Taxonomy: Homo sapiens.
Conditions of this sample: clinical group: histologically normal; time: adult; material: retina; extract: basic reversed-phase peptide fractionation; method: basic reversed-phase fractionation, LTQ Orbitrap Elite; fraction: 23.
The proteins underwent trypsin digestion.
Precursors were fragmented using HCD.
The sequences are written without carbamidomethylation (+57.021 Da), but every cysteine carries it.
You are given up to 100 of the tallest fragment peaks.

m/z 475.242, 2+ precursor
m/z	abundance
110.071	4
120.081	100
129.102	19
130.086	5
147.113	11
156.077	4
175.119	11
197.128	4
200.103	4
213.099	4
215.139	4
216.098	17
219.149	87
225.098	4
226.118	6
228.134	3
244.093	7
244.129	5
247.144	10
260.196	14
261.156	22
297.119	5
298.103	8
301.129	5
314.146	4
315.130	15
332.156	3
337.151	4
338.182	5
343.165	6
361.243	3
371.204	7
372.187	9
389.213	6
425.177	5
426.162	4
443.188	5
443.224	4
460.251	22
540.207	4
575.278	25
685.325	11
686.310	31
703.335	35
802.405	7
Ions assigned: y1 +K (147.11), y2 +N (261.16), y3 +Q (389.21), y4 +A (460.25), y5 +D (575.28), y6 +Q (703.34), y7 +V (802.41), b2 +FV (247.14), y1-H2O (129.10), y1-NH3 (130.09), y2-NH3 (244.13), y3-H2O (371.20), y3-NH3 (372.19), y4-NH3 (443.22), y6-H2O (685.33), y6-NH3 (686.31), y6-H2O++ (343.17), a2 (219.15), internal-AQ (200.10), internal-QD-CO (216.10), internal-VQ (228.13), internal-QD (244.09), internal-AQN (314.15), internal-QDA (315.13), internal-QDAQ (443.19), Imm-F (120.08)
Rank 1: FVQDAQNK
Confidence in the match: confident
Intensity explained: 83% | Bonds covered: 7 of 7 | Protein match: Phosphatidylinositide phosphatase SAC2 (INPP5F, Q9Y2H2) | Position in protein: 963-970 | Taxon: Homo sapiens | Neutral mass: 948.469 Da | Residues the ladder does not order: none